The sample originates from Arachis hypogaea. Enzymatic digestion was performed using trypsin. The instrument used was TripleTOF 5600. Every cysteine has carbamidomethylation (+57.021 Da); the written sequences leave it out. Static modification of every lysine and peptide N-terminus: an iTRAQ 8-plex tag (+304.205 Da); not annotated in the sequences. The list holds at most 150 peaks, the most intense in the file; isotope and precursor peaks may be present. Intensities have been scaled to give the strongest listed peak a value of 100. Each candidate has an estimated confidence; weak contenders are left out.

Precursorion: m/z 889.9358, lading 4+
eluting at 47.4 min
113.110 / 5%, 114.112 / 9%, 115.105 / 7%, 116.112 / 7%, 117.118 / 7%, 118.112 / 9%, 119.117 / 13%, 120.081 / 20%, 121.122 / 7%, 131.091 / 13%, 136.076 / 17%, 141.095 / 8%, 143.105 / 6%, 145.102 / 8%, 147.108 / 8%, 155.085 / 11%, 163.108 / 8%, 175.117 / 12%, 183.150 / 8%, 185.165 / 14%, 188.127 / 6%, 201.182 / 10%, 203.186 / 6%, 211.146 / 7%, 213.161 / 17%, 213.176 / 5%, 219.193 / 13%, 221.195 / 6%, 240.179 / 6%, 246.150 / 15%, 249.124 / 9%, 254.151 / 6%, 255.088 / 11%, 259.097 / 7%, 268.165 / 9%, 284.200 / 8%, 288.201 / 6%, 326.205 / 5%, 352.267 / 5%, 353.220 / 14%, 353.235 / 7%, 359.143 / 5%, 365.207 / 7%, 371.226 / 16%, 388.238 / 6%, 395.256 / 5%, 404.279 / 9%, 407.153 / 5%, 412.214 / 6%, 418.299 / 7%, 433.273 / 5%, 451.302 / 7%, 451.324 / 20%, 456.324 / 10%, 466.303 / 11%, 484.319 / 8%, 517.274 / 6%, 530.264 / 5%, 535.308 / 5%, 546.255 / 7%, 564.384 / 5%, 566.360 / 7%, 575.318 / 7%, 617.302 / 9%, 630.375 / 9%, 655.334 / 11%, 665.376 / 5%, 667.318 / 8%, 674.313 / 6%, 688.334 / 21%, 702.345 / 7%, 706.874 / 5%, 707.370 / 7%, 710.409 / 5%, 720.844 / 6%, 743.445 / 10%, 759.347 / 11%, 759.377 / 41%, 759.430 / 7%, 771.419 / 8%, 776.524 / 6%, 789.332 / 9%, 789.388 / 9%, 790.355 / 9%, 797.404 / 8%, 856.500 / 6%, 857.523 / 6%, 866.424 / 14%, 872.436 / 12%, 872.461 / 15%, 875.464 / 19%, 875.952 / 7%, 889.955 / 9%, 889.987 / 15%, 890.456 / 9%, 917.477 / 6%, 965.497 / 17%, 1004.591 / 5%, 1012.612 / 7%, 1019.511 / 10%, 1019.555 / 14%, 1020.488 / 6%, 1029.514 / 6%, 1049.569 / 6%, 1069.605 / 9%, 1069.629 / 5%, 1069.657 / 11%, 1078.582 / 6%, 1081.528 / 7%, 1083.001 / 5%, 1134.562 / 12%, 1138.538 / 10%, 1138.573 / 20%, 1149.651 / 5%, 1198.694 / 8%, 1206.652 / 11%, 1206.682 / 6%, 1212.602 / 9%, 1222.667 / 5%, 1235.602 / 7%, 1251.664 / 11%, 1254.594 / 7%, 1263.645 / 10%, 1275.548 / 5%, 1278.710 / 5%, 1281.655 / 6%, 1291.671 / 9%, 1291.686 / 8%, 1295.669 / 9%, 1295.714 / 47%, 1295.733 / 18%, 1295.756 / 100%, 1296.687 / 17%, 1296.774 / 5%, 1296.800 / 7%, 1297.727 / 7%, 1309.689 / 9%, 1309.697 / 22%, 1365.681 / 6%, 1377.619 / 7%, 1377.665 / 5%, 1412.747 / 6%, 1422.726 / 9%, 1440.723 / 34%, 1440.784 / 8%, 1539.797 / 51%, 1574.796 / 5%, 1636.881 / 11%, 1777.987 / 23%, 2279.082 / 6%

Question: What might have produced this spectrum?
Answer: QLRPYMESMVPLPGIYDQDFIAANQEAR
Match probability: 99%

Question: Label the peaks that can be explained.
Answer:
mz,ion
113.110,tag reporter
114.112,tag reporter
115.105,tag reporter
116.112,tag reporter
117.118,tag reporter
118.112,tag reporter
119.117,tag reporter
121.122,tag reporter
136.076,imm Y
175.117,y1
246.150,y2
268.165,int LPG
407.153,int YDQ
433.273,b1
546.255,int PGIYD
617.302,y5
655.334,b8++
674.313,int PGIYDQ
688.334,y6
720.844,b9++
759.377,y7
872.461,y8
875.464,b12++
875.952,b12++ isotope
889.955,prec++++
1019.511,y9
1134.562,y10
1222.667,b7
1291.671,b8-H2O
1309.689,b8
1377.619,y12
1412.747,a9
1422.726,b9-H2O
1440.723,b9
1539.797,b10
1636.881,b11
Probably mixed in: FGNQDVIAGVILGTGTNAAYVER [z=3] - b5 866.424, b6 965.497, b7 1078.582, y10 1081.528, y11 1138.538, b9 1206.652